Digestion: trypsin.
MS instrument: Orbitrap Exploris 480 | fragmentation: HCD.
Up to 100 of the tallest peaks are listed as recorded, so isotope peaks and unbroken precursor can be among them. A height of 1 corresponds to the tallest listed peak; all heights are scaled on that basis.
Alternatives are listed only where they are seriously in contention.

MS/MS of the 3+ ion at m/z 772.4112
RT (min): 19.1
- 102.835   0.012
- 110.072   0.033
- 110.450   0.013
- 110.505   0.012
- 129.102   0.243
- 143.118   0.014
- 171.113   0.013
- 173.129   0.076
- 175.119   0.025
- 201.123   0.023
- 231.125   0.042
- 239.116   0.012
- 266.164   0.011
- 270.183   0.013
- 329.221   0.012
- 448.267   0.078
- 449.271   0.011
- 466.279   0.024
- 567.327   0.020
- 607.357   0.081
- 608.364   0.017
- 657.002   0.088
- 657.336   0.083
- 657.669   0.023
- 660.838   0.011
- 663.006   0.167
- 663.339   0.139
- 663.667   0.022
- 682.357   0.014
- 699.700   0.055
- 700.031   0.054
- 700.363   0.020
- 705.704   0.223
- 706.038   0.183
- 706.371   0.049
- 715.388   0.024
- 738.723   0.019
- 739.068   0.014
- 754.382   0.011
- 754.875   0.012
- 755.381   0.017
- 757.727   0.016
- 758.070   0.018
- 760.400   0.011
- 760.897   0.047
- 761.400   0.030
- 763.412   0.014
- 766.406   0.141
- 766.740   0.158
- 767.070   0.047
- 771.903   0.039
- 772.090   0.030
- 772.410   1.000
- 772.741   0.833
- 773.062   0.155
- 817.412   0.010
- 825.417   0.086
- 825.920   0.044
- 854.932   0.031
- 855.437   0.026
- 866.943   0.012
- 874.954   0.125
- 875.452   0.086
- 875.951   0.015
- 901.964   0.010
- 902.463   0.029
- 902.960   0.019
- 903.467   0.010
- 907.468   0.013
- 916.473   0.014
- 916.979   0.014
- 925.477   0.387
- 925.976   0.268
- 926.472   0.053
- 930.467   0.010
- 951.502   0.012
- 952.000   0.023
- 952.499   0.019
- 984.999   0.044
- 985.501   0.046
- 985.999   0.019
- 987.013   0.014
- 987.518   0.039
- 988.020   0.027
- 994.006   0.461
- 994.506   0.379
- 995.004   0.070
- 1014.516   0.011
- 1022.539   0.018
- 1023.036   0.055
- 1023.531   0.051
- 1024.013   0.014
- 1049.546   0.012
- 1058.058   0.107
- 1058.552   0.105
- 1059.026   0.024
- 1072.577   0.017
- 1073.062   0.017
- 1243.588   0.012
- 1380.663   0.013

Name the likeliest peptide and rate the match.
TVKHTVESLREQGQDVGYIR, 0.99

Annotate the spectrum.
175.12 -> y1 | 607.36 -> y5 | 907.47 -> y8 | 660.84 -> y11²⁺ | 760.90 -> y13²⁺ | 825.42 -> y14²⁺ | 874.95 -> y15²⁺ | 925.48 -> y16²⁺ | 994.01 -> y17²⁺ | 663.01 -> y17³⁺ | 1058.06 -> y18²⁺ | 705.70 -> y18³⁺ | 738.72 -> y19³⁺ | 201.12 -> b2 | 329.22 -> b3 | 466.28 -> b4 | 567.33 -> b5 | 854.93 -> b15²⁺ | 1014.52 -> b18²⁺ | 916.47 -> y16-H2O²⁺ | 985.00 -> y17-H2O²⁺ | 1049.55 -> y18-NH3²⁺ | 448.27 -> b4-H2O | 173.13 -> a2 | 766.41 -> precursor-H2O³⁺ | 772.41 -> precursor³⁺ | 239.12 -> int(HT) | 266.16 -> int(KH) | 110.07 -> H immonium | 449.27 -> b4-H2O+i | 608.36 -> y5+i | 663.34 -> y17³⁺+i | 706.04 -> y18³⁺+i | 706.37 -> y18³⁺+2i | 761.40 -> y13²⁺+i | 766.74 -> precursor-H2O³⁺+i | 767.07 -> precursor-H2O³⁺+2i | 772.74 -> precursor³⁺+i | 825.92 -> y14²⁺+i | 855.44 -> b15²⁺+i | 875.45 -> y15²⁺+i | 875.95 -> y15²⁺+2i | 916.98 -> y16-H2O²⁺+i | 925.98 -> y16²⁺+i | 926.47 -> y16²⁺+2i | 985.50 -> y17-H2O²⁺+i | 986.00 -> y17-H2O²⁺+2i | 994.51 -> y17²⁺+i | 995.00 -> y17²⁺+2i | 1058.55 -> y18²⁺+i